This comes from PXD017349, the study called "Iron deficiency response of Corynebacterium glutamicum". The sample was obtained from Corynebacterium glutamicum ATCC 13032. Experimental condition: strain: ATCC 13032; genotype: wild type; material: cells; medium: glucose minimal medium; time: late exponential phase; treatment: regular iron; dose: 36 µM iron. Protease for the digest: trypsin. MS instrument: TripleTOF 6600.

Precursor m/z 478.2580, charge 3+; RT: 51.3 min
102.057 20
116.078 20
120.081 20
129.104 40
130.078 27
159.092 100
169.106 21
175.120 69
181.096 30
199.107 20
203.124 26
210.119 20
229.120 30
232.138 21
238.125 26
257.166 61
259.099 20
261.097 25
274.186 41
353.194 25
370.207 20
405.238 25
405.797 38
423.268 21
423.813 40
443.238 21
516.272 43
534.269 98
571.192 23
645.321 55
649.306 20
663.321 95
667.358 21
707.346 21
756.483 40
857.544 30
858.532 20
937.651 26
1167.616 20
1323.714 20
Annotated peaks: 175.120 = y1+ +R; 274.186 = y2+ +V; 534.269 = y4+ +EM; 663.321 = y5+ +E; 129.104 = b2++ +KK; 102.057 = Imm-E; 159.092 = Imm-W
Proposed peptides:
1. KKIVDWEEMVR (0.99)
Mods: none; Molecular formula: C64H105N17O18S; Calculated monoisotopic mass: 1431.7544 Da; Precursor error: -1.6 ppm; Explained intensity: 34%; Protein's organism: Corynebacterium glutamicum; Precursor neutral mass: 1431.752 Da; Order not fixed by the main ion series: I3-W6, E8-M9